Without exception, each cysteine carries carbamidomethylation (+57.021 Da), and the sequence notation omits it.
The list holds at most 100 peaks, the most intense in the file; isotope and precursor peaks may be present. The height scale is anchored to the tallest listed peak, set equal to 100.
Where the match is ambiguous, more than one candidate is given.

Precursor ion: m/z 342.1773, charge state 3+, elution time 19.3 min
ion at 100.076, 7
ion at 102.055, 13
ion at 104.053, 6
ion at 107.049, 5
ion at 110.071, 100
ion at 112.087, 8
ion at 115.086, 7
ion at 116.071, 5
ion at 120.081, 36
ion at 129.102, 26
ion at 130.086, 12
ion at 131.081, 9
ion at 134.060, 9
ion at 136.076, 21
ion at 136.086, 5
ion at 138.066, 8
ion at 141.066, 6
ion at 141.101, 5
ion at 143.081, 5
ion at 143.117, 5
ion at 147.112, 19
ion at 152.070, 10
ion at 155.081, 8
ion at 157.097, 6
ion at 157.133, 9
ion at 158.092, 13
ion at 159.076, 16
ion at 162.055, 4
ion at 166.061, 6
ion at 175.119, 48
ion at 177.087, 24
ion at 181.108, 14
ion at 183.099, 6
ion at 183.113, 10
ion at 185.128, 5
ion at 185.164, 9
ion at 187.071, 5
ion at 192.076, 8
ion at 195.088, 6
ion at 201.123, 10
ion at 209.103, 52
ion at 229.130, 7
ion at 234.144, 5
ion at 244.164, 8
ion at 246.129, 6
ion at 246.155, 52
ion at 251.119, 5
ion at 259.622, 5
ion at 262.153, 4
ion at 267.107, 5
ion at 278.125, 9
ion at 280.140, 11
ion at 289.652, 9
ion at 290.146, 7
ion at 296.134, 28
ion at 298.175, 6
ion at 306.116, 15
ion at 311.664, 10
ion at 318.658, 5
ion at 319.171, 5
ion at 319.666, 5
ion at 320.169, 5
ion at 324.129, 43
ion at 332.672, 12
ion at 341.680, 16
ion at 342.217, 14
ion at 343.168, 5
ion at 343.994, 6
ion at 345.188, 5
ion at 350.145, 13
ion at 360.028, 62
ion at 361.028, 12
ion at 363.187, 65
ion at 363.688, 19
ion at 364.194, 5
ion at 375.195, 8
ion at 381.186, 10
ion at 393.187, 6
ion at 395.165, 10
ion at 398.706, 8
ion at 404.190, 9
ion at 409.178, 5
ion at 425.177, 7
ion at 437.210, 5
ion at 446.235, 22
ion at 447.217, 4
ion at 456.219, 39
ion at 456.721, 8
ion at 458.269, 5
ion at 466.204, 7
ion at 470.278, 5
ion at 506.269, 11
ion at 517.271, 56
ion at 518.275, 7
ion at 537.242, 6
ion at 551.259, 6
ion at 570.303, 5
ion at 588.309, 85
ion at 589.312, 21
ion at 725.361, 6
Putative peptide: LDAHAAAEAR, 0.99
PTMs: none
Matched intensity: 54%
Backbone bonds with an ion: 9 of 9
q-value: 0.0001
Observed mass: 1023.510 Da
Order not fixed by the main ion series: none
Peak labels:
ion	m/z
y1 +R	175.119
y2 +A	246.155
y3 +E	375.195
y4 +A	446.235
y5 +A	517.271
y6 +A	588.309
y7 +H	725.361
y7++	363.187
y8++ +A	398.706
y9++ +D	456.219
b4	437.210
b6++ +AA	290.146
y1-NH3	158.092
y2-NH3	229.130
y6-H2O	570.303
y9-H2O++	447.217
a2	201.123
int. AA-CO	115.086
int. AA	143.081
int. DA-CO	159.076
int. AH-CO	181.108
int. DA	187.071
int. AH	209.103
int. AHA	280.140
int. DAH	324.129
int. DAHA	395.165
imm. E	102.055
imm. H	110.071
imm. R-NH3	112.087
y7++ iso1	363.688
y9++ iso1	456.721
y5 iso1	518.275
y6 iso1	589.312

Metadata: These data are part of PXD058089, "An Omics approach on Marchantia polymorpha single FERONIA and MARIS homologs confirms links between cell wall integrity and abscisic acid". The sample originates from Marchantia polymorpha. The protease used was trypsin. Tandem mass spectra were obtained on Q Exactive Plus by means of HCD fragmentation.